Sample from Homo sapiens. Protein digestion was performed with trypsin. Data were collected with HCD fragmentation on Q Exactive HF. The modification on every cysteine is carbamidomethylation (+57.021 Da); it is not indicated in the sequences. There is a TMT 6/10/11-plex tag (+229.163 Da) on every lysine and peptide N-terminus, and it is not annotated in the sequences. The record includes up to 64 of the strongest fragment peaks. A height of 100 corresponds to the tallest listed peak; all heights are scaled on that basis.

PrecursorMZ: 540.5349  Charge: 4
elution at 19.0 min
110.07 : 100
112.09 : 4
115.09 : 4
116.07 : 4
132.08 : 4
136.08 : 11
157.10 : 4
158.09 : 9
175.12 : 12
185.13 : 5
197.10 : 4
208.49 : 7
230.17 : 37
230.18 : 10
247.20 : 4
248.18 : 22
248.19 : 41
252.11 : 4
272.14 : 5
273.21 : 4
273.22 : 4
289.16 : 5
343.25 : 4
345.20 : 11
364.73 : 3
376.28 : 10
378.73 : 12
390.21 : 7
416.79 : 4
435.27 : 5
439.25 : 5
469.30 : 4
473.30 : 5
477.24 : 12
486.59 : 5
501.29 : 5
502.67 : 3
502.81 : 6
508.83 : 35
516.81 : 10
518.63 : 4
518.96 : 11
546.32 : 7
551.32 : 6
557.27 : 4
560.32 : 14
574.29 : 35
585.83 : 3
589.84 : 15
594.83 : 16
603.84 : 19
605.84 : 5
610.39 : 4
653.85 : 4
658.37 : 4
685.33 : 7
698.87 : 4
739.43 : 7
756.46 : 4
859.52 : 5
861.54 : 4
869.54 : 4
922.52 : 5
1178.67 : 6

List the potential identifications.
LRQEIYSSHNQPSTGGR [almost certain]

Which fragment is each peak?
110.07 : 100 H immonium
112.09 : 4 R-NH3 immonium
115.09 : 4 ?
116.07 : 4 ?
132.08 : 4 ?
136.08 : 11 Y immonium
157.10 : 4 ?
158.09 : 9 y1-NH3
175.12 : 12 y1
185.13 : 5 ?
197.10 : 4 ?
208.49 : 7 ?
230.17 : 37 intact tag
230.18 : 10 ?
247.20 : 4 ?
248.18 : 22 ?
248.19 : 41 ?
252.11 : 4 HN internal
272.14 : 5 y3-NH3
273.21 : 4 ?
273.22 : 4 ?
289.16 : 5 y3
343.25 : 4 b1
345.20 : 11 ?
364.73 : 3 ?
376.28 : 10 ?
378.73 : 12 b4++
390.21 : 7 y4
416.79 : 4 ?
435.27 : 5 b5++
439.25 : 5 ?
469.30 : 4 ?
473.30 : 5 ?
477.24 : 12 y5
486.59 : 5 b10+++
501.29 : 5 ?
502.67 : 3 ?
502.81 : 6 ?
508.83 : 35 ?
516.81 : 10 b6++
518.63 : 4 ?
518.96 : 11 ?
546.32 : 7 ?
551.32 : 6 b7-H2O++
557.27 : 4 y6-NH3
560.32 : 14 b7++
574.29 : 35 y6
585.83 : 3 ?
589.84 : 15 ?
594.83 : 16 b8-H2O++
603.84 : 19 b8++
605.84 : 5 ?
610.39 : 4 b3-NH3
653.85 : 4 ?
658.37 : 4 ?
685.33 : 7 y7-NH3
698.87 : 4 ?
739.43 : 7 b4-NH3
756.46 : 4 b4
859.52 : 5 ?
861.54 : 4 ?
869.54 : 4 b5
922.52 : 5 ?
1178.67 : 6 ?

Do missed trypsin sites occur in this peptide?
n = 1; after R2.